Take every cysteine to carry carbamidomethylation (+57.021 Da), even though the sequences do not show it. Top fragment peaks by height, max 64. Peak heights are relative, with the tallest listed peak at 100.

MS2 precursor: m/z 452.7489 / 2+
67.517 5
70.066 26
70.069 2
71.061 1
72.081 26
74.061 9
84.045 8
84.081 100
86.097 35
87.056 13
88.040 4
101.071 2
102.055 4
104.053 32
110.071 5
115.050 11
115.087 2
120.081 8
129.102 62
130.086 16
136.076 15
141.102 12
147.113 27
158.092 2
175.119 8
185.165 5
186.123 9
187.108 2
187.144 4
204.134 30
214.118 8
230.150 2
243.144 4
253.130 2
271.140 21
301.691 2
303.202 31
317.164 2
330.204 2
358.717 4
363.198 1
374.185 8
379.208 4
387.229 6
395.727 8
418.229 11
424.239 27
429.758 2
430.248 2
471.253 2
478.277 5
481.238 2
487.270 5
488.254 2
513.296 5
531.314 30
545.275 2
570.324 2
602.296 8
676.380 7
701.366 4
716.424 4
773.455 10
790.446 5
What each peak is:
147.113	y1 +K
204.134	y2 +G
303.202	y3 +V
418.229	y4 +D
531.314	y5 +L
773.455	y6 +K(gg)
387.229	y6^2+
374.185	b2 +MK(gg)
487.270	b3 +L
602.296	b4 +D
701.366	b5 +V
129.102	y1-H2O
130.086	y1-NH3
186.123	y2-H2O
187.108	y2-NH3
471.253	internal K(gg)LD
570.324	internal K(gg)LDV
72.081	Imm-V
84.081	Imm-K-NH3
86.097	Imm-L/I
88.040	Imm-D
104.053	Imm-M
Sequence: MK(gg)LDVGK [confident]
PTMs: a diglycine remnant of ubiquitin on K2
Elemental formula: C38H69N11O12S
Monoisotopic mass: 903.4848 Da
Error: -1.7 ppm
Share of listed intensity explained: 64%
Cleavages seen: 6 of 6
Protein's organism: Mus musculus
Measured neutral mass: 903.483 Da

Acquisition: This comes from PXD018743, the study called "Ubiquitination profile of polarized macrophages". The sample was sourced from Mus musculus. Cleavage enzyme: trypsin. MS/MS on Q Exactive, fragmentation by HCD.